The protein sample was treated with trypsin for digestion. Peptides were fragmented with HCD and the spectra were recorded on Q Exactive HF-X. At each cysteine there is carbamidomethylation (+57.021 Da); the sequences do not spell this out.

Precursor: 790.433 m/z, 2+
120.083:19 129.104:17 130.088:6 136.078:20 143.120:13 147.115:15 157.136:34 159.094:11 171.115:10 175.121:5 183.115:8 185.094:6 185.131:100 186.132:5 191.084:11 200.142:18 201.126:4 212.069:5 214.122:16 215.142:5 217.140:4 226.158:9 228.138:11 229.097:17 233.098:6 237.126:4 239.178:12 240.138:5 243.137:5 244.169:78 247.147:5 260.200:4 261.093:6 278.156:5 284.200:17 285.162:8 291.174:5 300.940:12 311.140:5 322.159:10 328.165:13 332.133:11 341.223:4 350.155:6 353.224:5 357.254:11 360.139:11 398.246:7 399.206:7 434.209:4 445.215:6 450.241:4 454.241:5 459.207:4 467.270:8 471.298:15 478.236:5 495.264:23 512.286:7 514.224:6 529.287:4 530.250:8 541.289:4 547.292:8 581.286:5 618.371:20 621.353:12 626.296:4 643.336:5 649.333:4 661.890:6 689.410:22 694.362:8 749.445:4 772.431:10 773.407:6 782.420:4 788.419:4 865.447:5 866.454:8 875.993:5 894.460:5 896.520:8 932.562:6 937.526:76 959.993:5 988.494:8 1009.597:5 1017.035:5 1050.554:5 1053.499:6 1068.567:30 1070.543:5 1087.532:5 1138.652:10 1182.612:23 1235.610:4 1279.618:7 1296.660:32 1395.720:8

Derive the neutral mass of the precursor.
Using (m/z − 1.00728) × 2, the mass is 1578.851 Da.

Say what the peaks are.
147.12 [y1 +K] | 244.17 [y2 +P] | 357.25 [y3 +L] | 471.30 [y4 +N] | 618.37 [y5 +F] | 689.41 [y6 +A] | 937.53 [y8 +FT] | 1068.57 [y9 +M] | 1182.61 [y10 +N] | 1296.66 [y11 +N] | 1395.72 [y12 +V] | 185.13 [b2 +IA] | 284.20 [b3 +V] | 398.25 [b4 +N] | 512.29 [b5 +N] | 643.34 [b6 +M] | 129.10 [y1-H2O] | 130.09 [y1-NH3] | 226.16 [y2-H2O] | 1050.55 [y9-H2O] | 1279.62 [y11-NH3] | 495.26 [b5-NH3] | 157.14 [a2] | 143.12 [int(AV-CO)] | 171.12 [int(AV)] | 200.14 [int(NL-CO)] | 214.12 [int(VN)] | 228.14 [int(NL)] | 229.10 [int(NN)] | 328.17 [int(VNN)] | 360.14 [int(NNM)] | 399.21 [int(AVNN)] | 434.21 [int(TAFN)] | 459.21 [int(VNNM)] | 120.08 [Imm-F]

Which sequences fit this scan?
IAVNNMFTAFNLPK, firm

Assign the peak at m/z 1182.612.
m/z 1182.612 is identified as y10, representing the last 10 residues (NMFTAFNLPK), charge 1+.

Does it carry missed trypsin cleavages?
No.

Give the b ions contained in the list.
b2, b3, b4, b5 and b6.

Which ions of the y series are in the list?
y1, y2, y3, y4, y5, y6, y8, y9, y10, y11 and y12.